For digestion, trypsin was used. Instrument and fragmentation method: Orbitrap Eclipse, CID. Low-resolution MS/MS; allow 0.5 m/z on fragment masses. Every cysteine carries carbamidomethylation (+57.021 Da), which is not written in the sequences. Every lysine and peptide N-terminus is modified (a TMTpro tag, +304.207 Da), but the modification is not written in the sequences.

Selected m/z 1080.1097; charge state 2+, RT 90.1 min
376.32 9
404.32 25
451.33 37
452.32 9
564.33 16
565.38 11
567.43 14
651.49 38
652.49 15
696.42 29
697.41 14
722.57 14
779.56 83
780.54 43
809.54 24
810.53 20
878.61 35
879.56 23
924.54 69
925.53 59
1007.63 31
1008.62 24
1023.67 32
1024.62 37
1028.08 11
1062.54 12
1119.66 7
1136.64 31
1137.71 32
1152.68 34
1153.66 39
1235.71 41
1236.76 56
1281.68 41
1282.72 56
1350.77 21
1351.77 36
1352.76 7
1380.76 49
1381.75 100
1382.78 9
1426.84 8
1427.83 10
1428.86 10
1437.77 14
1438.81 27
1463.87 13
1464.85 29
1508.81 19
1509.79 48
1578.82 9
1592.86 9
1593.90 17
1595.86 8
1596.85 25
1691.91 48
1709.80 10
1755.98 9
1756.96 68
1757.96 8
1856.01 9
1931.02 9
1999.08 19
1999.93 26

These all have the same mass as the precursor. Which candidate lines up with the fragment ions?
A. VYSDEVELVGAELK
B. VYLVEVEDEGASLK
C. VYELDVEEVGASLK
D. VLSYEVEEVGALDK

C: VYELDVEEVGASLK.

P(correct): 99%
Labelled peaks:
  376.32 a1+
  404.32 b1+
  451.33 y1+
  452.32 y1+ M+1
  564.33 y2+
  567.43 b2+
  651.49 y3+
  652.49 y3+ M+1
  696.42 b3+
  697.41 b3+ M+1
  722.57 y4+
  779.56 y5+
  780.54 y5+ M+1
  809.54 b4+
  878.61 y6+
  879.56 y6+ M+1
  924.54 b5+
  1007.63 y7+
  1008.62 y7+ M+1
  1023.67 b6+
  1119.66 y8-NH3+
  1136.64 y8+
  1152.68 b7+
  1235.71 y9+
  1281.68 b8+
  1350.77 y10+
  1380.76 b9+
  1437.77 b10+
  1463.87 y11+
  1508.81 b11+
  1592.86 y12+
  1595.86 b12+
  1755.98 y13+